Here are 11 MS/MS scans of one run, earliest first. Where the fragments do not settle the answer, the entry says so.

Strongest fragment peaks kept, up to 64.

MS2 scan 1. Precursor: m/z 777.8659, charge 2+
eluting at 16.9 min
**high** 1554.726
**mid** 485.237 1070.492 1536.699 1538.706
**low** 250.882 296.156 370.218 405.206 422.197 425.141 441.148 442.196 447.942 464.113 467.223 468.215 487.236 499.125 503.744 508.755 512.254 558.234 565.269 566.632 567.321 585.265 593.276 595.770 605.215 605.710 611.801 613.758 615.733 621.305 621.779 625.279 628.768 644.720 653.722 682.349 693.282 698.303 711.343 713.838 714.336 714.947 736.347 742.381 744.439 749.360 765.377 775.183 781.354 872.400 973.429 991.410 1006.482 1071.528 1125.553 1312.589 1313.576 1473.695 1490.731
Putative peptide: QLAGDPM[Oxidation]SGDTYRK - high, 99%
Elemental formula: C64H103N19O24S
Protein match: 30S ribosomal protein S1 (CCNA_03702, A0A0H3CCW5)
Species: Caulobacter vibrioides
Peaks accounted for:
ion	m/z
b3-17	296.156
b5-18	467.223
b5-17	468.215
b5	485.237
b6-17	565.269
y4	567.321
y10(2+)	593.276
y11(2+)	621.779
y5	682.349
y13(2+)	713.838
y13(2+) 13C	714.336
y8	973.429
y9	1070.492
y12	1313.576
precursor	1554.726

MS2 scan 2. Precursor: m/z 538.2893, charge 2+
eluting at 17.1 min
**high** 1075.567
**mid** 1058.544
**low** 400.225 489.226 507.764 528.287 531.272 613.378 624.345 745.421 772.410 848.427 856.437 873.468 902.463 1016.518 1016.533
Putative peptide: RATAQLMER - fairly high, 90%
Elemental formula: C43H78N16O14S
Protein match: Transcription elongation factor GreB (greB, A0A0H3C8P2)
Species: Caulobacter vibrioides
Peaks accounted for:
ion	m/z
b4	400.225
b5	528.287
b6-17	624.345
b7	772.410
y7	848.427
precursor	1075.567

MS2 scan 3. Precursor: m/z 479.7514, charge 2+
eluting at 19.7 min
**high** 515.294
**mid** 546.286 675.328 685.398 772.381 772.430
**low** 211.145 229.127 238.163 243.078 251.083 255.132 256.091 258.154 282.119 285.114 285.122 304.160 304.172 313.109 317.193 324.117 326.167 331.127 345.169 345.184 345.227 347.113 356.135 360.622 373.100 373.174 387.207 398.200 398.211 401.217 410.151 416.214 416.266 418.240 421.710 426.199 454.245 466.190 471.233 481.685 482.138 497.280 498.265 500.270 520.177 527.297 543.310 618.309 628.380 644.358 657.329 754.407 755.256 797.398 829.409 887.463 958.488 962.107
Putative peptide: ADSGLPTAAR - high, 99%
Elemental formula: C39H67N13O15
Protein match: Sensor protein DivL (divL, Q9RQQ9)
Species: Caulobacter vibrioides
Peaks accounted for:
ion	m/z
int(LP)	211.145
y2-17	229.127
b3-18	256.091
y5(2+)	258.154
b4-18	313.109
y3	317.193
b4	331.127
int(DSGL)	373.174
y4-17	401.217
y4	418.240
b5-18	426.199
precursor-17(2+)	471.233
y5-18	497.280
y5-17	498.265
y5	515.294
y6	628.380
y7	685.398
y8-18	754.407
y8	772.430
y9	887.463

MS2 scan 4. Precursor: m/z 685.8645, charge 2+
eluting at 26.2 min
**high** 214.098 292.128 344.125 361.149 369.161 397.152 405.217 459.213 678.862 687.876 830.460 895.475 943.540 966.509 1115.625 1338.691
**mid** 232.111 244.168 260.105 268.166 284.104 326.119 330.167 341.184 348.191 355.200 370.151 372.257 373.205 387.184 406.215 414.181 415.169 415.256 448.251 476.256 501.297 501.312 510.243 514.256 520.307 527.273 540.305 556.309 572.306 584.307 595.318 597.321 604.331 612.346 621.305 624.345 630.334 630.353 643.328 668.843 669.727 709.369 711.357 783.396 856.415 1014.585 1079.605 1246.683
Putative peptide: YQLALAQAHEAR - fairly high, 90%
Elemental formula: C60H95N19O18
Protein match: histidine kinase (CCNA_00623, A0A0H3C466)
Species: Caulobacter vibrioides
Peaks accounted for:
ion	m/z
b2	292.128
b3	405.217
b4	476.256
y10(2+)	540.305
b5-17	572.306
y11-18(2+)	595.318
y11(2+)	604.331
y6	711.357
y8	895.475
y9	966.509
y10	1079.605

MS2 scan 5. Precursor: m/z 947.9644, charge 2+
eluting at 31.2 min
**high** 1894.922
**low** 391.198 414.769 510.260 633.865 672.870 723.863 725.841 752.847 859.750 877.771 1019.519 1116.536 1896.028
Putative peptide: FAADVTAAETERLESER - low, 60%
Peaks accounted for:
ion	m/z
y3	391.198
y8(2+)	510.260
y8	1019.519
precursor	1894.922

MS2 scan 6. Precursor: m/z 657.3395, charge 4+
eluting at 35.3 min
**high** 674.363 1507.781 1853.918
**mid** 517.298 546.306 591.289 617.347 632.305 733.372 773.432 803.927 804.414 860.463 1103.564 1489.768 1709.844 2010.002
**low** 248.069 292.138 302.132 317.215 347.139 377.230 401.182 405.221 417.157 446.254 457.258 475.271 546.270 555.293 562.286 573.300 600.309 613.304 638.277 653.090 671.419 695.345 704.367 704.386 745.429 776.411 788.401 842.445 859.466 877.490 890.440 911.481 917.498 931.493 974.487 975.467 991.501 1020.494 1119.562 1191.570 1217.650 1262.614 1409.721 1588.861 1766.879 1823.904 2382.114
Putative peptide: KFAQAAGVSC[Carbamidomethyl]VPGHIGEIADTAEAVK - high, 99%
Elemental formula: C114H184N32O37S
Protein match: propionyl-CoA carboxylase (CCNA_02261, A0A0H3CA85)
Species: Caulobacter vibrioides
Peaks accounted for:
ion	m/z
int(SC[Carbamidomethyl])	248.069
int(PGH)	292.138
y3	317.215
int(VSC[Carbamidomethyl])	347.139
b4-18	457.258
b4	475.271
y5	517.298
b5	546.306
int(PGHIGE)	591.289
b6-17	600.309
b6	617.347
precursor-17(4+)	653.090
b7	674.363
y7	733.372
b8	773.432
y16(2+)	803.927
y8	804.414
b9-18	842.445
b9	860.463
y9	917.498
b10	1020.494
y11	1103.564
b11	1119.562
y15-18	1489.768
y15	1507.781
b17	1709.844
y17	1766.879
y18	1853.918
y20	2010.002

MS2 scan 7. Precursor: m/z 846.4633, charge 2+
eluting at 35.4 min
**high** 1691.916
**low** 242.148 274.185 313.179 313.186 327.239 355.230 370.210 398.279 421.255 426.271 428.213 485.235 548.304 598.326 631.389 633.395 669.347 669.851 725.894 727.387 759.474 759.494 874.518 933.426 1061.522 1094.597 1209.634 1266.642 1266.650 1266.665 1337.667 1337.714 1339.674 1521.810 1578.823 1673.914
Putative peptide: IGAIAGDGYDKPIFVR - high, 99%
Elemental formula: C78H122N20O22
Protein match: TolR protein (tolR, A0A0H3CEM6)
Species: Caulobacter vibrioides
Peaks accounted for:
ion	m/z
b3	242.148
y2	274.185
int(GAIA)	313.186
a4	327.239
b4	355.230
a5	398.279
y3	421.255
b5	426.271
b7	598.326
y5	631.389
y12(2+)	669.347
y12(2+) 13C	669.851
y13(2+)	725.894
y6	759.494
y7	874.518
b10	933.426
b11	1061.522
y9	1094.597
y10	1209.634
y11	1266.650
y12	1337.667
y14	1521.810
y15	1578.823
precursor	1691.916

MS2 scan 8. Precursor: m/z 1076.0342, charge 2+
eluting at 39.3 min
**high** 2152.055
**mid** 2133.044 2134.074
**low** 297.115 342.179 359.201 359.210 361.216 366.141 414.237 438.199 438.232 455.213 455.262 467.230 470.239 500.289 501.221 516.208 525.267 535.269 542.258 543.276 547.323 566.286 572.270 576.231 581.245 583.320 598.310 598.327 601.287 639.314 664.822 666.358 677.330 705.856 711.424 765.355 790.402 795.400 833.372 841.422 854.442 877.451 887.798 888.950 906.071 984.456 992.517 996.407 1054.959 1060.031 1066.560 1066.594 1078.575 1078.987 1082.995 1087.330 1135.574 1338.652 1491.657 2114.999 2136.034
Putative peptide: GVNAQLTEGFTDEEISVVSR - fairly high, 90%
Elemental formula: C91H147N25O35
Protein match: MarR/EmrR-family transcriptional regulator (CCNA_00400, A0A0H3C4H6)
Species: Caulobacter vibrioides
Peaks accounted for:
ion	m/z
b4	342.179
y3	361.216
b5	470.239
y5	547.323
b6-17	566.286
b6	583.320
b7-18	666.358
b8-18	795.400
y15(2+)	841.422
y12	1338.652
b14	1491.657

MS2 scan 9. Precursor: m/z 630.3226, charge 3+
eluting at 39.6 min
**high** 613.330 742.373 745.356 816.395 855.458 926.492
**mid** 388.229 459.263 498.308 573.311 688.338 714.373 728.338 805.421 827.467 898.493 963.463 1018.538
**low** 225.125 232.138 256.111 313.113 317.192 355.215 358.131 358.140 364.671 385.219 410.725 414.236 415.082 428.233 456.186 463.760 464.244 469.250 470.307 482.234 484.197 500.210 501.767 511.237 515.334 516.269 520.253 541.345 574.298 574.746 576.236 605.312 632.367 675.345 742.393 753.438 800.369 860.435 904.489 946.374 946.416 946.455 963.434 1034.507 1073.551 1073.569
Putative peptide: RDIIDEIAFAGDNAAAAR - high, 99%
Elemental formula: C80H129N25O28
Protein match: Lumazine-bd-2 family protein (CCNA_03069, A0A0H3CBB5)
Species: Caulobacter vibrioides
Peaks accounted for:
ion	m/z
y3	317.192
y8-17(2+)	364.671
b3	385.219
y4	388.229
b7(2+)	428.233
y5	459.263
a4	470.307
y10(2+)	482.234
b4	498.308
y6	573.311
y12(2+)	574.298
b5	613.330
y7	688.338
a6	714.373
y8-17	728.338
b6	742.373
y8	745.356
y9	816.395
a7	827.467
b7	855.458
a8	898.493
b8	926.492
y10	963.463
y11	1034.507
b9	1073.569

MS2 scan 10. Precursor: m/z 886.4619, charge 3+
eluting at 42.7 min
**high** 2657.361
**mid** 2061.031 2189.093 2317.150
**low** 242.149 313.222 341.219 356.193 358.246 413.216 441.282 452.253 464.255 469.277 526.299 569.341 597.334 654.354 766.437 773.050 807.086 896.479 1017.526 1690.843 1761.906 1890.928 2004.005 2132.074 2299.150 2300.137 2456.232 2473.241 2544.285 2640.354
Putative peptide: LAGVQGAGLEAFDLAIDRPSPDMVSK - medium, 80%; else LAGVQGAGLEAFDLAIDRPSPDM[Oxidation]VAK - very low, 10%
More than one peptide fits the precursor and some of the fragments.
Peaks accounted for for the leading candidate:
ion	m/z
b3	242.149
a4	313.222
b4	341.219
int(AGVQ)	356.193
a5	441.282
b5-17	452.253
y4	464.255
b5	469.277
b6	526.299
a7	569.341
b7	597.334
b8	654.354
b10	896.479
y15	1690.843
y16	1761.906
y17	1890.928
y18	2004.005
y19	2061.031
y20	2132.074
y21	2189.093
y22-18	2299.150
y22-17	2300.137
y22	2317.150
y24-17	2456.232
y24	2473.241
y25	2544.285
precursor	2657.361

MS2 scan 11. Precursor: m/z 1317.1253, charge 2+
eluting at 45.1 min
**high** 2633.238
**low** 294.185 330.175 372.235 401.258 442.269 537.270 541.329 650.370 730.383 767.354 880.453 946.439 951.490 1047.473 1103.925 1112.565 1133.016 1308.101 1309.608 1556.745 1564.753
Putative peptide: VSAIGLGC[Carbamidomethyl]MGMGQVYGTALETGDAFK - fairly high, 90%
Elemental formula: C113H181N29O37S3
Protein match: Aldo/keto reductase family protein (CCNA_03097, A0A0H3CCD3)
Species: Caulobacter vibrioides
Peaks accounted for:
ion	m/z
y2	294.185
y5	537.270
b6	541.329
y7	767.354
y8	880.453
b10	946.439
y9	951.490
precursor-18(2+)	1308.101
y15	1556.745
precursor	2633.238

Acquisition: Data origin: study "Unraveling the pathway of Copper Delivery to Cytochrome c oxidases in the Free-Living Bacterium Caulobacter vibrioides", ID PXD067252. Species sampled: Caulobacter vibrioides NA1000. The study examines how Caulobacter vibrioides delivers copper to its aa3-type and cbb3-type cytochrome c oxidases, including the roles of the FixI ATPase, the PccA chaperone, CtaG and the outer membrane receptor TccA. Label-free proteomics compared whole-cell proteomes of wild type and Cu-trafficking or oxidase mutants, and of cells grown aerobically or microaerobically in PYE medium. The sample: strain: NA1000; material: whole cells. Digestion protease: trypsin. Instrument used: timsTOF Pro.